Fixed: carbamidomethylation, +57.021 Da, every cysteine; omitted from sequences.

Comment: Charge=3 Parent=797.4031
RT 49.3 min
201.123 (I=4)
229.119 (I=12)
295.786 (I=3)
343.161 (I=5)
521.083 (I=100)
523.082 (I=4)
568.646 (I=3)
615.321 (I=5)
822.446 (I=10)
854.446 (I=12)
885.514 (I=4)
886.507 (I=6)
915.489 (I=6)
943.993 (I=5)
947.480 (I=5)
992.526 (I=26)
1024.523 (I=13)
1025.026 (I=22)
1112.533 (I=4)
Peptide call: LDNPGWYVRPTLIADTQAGM[Oxidation]R (confidence 0.60); or none of these (confidence 0.40)
Neutral mass: 2389.187 Da
Ions assigned: y(18)-CH4SO^2+ 992.526, y(18)^2+ M+1 1025.026, y(18)^2+ 1024.523, b(2) 229.119, y(15)^2+ 854.446, y(15)-CH4SO^2+ 822.446, y(16)-CH4SO^2+ 915.489, y(16)^2+ 947.480, y(6)-CH4SO 615.321, b(3) 343.161, a(2) 201.123

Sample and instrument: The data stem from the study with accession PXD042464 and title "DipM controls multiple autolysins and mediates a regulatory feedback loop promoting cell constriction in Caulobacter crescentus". Sampled organism(s): Caulobacter vibrioides. Sample conditions: strain: NA1000 derivative; material: cells; extract: anti-FLAG co-immunoprecipitation after formaldehyde crosslinking. Protease used: trypsin. Spectra from Q Exactive Plus, fragmentation method HCD.